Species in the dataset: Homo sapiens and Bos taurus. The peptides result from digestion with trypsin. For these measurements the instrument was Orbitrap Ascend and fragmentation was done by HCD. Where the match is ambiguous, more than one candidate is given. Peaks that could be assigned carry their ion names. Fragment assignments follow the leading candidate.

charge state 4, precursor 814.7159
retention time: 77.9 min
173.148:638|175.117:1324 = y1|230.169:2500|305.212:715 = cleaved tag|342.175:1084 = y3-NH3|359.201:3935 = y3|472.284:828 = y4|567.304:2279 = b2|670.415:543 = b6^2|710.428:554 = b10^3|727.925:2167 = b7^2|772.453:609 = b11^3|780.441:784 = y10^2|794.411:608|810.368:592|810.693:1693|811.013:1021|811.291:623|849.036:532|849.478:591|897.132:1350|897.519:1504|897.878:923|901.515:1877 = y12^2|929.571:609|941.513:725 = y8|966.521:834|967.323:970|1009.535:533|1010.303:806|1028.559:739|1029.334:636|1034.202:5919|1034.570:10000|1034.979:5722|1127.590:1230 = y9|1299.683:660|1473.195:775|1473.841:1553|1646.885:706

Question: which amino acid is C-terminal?
Arginine (R)

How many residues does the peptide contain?
Residues: 19.

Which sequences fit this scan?
#1 (+304.21)-FDVQLK(+304.21)DLEK(+304.21)WQNNLLPSR	99%

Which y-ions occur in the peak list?
y1, y3, y4, y8, y9, y10 and y12.

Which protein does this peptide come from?
Small ribosomal subunit protein uS8 (RPS15A, P62244, Homo sapiens), residues 79 to 97 (not unique: other genes encoding it, 2).

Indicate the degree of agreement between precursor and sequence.
-7.7 ppm, based on a calculated m/z of 814.7222.

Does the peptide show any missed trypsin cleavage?
Yes: after K6 and K10 (2 in all).